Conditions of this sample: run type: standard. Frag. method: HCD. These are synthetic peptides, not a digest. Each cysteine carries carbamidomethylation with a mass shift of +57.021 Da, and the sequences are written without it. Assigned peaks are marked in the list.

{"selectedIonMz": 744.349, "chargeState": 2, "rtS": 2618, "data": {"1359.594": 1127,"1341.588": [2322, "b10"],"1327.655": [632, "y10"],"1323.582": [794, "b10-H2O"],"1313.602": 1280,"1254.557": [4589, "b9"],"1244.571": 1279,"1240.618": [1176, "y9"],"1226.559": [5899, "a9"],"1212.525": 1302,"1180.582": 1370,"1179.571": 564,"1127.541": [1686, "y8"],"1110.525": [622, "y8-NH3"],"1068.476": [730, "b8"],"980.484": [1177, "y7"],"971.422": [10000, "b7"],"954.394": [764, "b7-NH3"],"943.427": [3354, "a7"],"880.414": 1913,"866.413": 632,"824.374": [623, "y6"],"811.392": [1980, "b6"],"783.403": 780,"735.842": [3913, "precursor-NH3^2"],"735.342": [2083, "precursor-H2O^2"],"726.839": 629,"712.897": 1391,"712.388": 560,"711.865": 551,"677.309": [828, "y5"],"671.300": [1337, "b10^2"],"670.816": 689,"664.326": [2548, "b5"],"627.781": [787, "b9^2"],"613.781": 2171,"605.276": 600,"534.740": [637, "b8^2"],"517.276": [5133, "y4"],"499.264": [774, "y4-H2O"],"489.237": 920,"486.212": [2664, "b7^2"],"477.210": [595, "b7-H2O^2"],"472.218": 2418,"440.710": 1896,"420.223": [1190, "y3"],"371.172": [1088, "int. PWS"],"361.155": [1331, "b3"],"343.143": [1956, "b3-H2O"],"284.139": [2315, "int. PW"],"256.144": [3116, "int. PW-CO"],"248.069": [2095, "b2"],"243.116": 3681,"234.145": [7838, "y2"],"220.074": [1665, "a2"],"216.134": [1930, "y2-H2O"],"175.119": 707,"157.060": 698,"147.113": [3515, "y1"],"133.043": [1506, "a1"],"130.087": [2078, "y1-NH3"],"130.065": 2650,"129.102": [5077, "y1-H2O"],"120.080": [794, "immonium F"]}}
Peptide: CSLFRFCPWSK (prob. 99%)
PTMs: only the fixed ones; Chemical formula: C68H98N18O16S2; Intensity explained: 76%; Residues whose order the peaks leave open: none